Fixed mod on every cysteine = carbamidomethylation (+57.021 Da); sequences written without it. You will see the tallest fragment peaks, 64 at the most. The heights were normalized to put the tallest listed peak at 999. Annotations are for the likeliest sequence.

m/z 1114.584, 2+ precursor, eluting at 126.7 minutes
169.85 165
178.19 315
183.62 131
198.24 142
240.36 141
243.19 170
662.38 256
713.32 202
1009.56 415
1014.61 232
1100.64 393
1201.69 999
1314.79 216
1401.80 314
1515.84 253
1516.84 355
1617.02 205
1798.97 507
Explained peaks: y12+ = 1100.64, y13+ +T = 1201.69, y14+ +I = 1314.79, y15+ +S = 1401.80, y16+ +N = 1515.84, y18+ +PW = 1798.97, b6+ = 713.32, y16+ isotope = 1516.84
Assignment: GKEDPWNSITSGALTGAILAAR, 0.90
PTMs: none
Calculated mass: 2227.1597 Da
Species: Homo sapiens
Neutral mass: 2227.153 Da
Order not shown by the fragments: G1-D4, P5-W6, S11-R22

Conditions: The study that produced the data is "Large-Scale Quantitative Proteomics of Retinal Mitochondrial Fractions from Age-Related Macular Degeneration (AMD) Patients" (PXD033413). The sample was taken from Homo sapiens. Conditions of this sample: material: retinal pigment epithelium, organelle-enriched fraction; clinical group: no AMD (Minnesota Grading System stage 1). Digestion protease: trypsin. MS instrument: Orbitrap Fusion Lumos.